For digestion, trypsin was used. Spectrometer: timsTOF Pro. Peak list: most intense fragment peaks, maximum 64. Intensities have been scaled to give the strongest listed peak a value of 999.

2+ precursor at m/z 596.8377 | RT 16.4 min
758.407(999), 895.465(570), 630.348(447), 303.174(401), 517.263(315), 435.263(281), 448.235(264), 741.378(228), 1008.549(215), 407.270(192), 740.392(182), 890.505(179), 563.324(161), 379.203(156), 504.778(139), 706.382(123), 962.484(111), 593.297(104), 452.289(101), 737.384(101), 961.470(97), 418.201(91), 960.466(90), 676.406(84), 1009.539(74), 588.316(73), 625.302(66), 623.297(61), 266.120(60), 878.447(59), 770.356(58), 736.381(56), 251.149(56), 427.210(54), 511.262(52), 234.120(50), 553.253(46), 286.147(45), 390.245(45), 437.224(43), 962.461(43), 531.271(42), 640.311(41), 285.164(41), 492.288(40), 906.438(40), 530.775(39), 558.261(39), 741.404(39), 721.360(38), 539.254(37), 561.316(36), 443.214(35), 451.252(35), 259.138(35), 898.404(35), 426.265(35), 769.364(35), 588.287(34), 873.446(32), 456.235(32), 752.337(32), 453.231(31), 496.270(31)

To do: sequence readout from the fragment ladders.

Taking the precursor at m/z 596.8377 with its charge of 2+, we get a neutral mass of 1191.661 Da.

y fragments, read from the C-terminus, starting with one water and one proton (19.018):
y2 303.174: +284.156 = a gap that fits Q + R (order open)
y3 418.201: +115.027 = D
y4 517.263: +99.062 = V
y5 630.348: +113.085 = L/I
y6 758.407: +128.059 = Q
y7 895.465: +137.058 = H
y8 1008.549: +113.084 = L/I
MH+ exceeds the last y ion by 184.12, corresponding to a gap that fits A + L/I (order open)

b series read N-terminus first; origin at a proton (1.007):
b(n) 435.263: +434.256 = an unresolved gap
b(n) 563.324: +128.061 = Q
b(n) 676.406: +113.082 = L/I
b(n) 890.505: +214.099 = a gap that fits D + V (order open)
Subtracting water and the last b ion from MH+: 284.15 = a gap that fits Q + R (order open)

These steps get as far as <gap 184.12>LHQLVD<gap 284.156>, leaving the gaps open. I and L are not distinguished.

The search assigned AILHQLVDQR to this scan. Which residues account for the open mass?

Gap 184.12 -> AI (184.121)
Gap 284.156 -> QR (284.160)
Total: 1191.672 Da calculated, 1191.661 Da from the precursor.

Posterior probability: 99%
Ion assignments: y2 = 303.174 | y3 = 418.201 | y4 = 517.263 | y5 = 630.348 | y6 = 758.407 | y7 = 895.465 | y7^2+ = 448.235 | y8 = 1008.549 | y8^2+ = 504.778 | y9^2+ = 561.316 | b4 = 435.263 | b5 = 563.324 | b6 = 676.406 | b8 = 890.505 | y2-18 = 285.164 | y2-17 = 286.147 | y6-18 = 740.392 | y6-17 = 741.378 | y7-17 = 878.447 | y8-17^2+ = 496.270 | a4 = 407.270 | p-17^2+ = 588.316 | internal LH = 251.149 | internal HQ = 266.120 | internal LHQ = 379.203 | internal ILHQ = 492.288